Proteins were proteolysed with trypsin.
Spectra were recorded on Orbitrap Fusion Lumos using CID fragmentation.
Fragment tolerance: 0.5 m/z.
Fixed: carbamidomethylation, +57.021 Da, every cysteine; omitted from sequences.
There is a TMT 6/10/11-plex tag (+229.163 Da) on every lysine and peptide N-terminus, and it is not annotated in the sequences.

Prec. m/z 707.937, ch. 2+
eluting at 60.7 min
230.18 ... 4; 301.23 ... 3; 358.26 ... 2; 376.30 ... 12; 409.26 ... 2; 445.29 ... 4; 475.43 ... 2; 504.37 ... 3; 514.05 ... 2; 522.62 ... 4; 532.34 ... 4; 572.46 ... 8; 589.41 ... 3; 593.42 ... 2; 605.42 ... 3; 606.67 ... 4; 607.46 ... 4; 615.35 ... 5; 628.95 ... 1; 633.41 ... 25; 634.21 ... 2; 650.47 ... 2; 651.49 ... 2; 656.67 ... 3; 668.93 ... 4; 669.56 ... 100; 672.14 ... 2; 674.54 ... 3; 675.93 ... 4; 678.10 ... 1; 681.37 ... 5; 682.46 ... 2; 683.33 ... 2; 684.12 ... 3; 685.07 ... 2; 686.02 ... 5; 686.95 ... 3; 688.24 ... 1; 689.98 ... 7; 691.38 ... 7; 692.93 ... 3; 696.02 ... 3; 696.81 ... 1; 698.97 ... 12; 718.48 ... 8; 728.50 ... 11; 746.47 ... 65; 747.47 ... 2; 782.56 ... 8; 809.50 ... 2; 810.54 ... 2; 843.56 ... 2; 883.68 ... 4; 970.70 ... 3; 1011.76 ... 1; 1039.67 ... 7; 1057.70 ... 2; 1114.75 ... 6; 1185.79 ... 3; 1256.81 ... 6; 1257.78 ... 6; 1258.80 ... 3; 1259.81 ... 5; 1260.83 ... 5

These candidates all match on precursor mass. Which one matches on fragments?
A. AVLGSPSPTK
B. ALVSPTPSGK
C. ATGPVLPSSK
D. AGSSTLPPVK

D
Per candidate, the matched b and y ions number 4 for A, 5 for B, 4 for C and 17 for D.

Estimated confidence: almost certain
Peak assignments:
- 301.23: b(1)
- 376.30: y(1)
- 445.29: b(3)
- 475.43: y(2)
- 504.37: a(4)
- 532.34: b(4)
- 572.46: y(3)
- 605.42: a(5)
- 615.35: b(5)-H2O
- 633.41: b(5)
- 669.56: y(4)
- 698.97: precursor-H2O^2+
- 718.48: a(6)
- 728.50: b(6)-H2O
- 746.47: b(6)
- 747.47: b(6) isotope
- 782.56: y(5)
- 843.56: b(7)
- 883.68: y(6)
- 970.70: y(7)
- 1057.70: y(8)
- 1114.75: y(9)